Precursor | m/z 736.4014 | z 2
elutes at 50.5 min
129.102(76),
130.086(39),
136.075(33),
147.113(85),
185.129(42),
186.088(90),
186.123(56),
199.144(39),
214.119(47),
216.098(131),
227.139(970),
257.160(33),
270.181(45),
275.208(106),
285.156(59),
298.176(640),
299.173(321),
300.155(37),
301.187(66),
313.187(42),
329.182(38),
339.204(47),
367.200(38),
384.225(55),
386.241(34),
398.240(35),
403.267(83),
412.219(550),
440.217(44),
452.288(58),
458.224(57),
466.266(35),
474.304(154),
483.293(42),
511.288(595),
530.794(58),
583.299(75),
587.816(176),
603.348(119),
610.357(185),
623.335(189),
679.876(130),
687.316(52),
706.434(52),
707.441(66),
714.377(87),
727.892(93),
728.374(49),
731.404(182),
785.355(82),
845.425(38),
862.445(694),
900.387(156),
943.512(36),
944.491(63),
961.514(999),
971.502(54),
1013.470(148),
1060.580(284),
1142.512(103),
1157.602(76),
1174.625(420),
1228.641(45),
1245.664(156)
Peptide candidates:
1. [Acetyl]-ALANVVMQEAQKK (99%)
Formula: C63H110N18O20S
Explained intensity: 85%
Backbone bonds with an ion: 12 of 12
Measured neutral mass: 1470.788 Da
Stretches of unproven order: none
Interpreted peaks: 961.51 -> y8 | 227.14 -> b2 | 862.45 -> y7 | 298.18 -> b3 | 511.29 -> b5 | 412.22 -> b4 | 1174.63 -> y10 | 299.17 -> int(LAN) | 1060.58 -> y9 | 623.34 -> y11^2+ | 610.36 -> b6 | 731.40 -> y6 | 587.82 -> y10^2+ | 1245.66 -> y11 | 474.30 -> y4 | 679.88 -> y12^2+ | 603.35 -> y5 | 275.21 -> y2 | 727.89 -> prec-NH3^2+ | 186.09 -> int(AN) | 714.38 -> y6-NH3 | 147.11 -> y1 | 403.27 -> y3 | 129.10 -> y1-H2O | 1157.60 -> y10-NH3 | 944.49 -> y8-NH3 | 285.16 -> int(ANV) | 530.79 -> y9^2+ | 186.12 -> int(NV-CO) | 384.23 -> a4 | 214.12 -> int(NV) | 1228.64 -> y11-NH3 | 270.18 -> a3 | 185.13 -> int(LA) | 483.29 -> a5 | 313.19 -> int(NVV) | 130.09 -> y1-NH3 | 199.14 -> a2 | 845.43 -> y7-NH3 | 943.51 -> y8-H2O | 398.24 -> int(LANV) | 386.24 -> y3-NH3 | 257.16 -> int(QK)

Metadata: The sample was prepared from Homo sapiens. Which fragmentation method? HCD.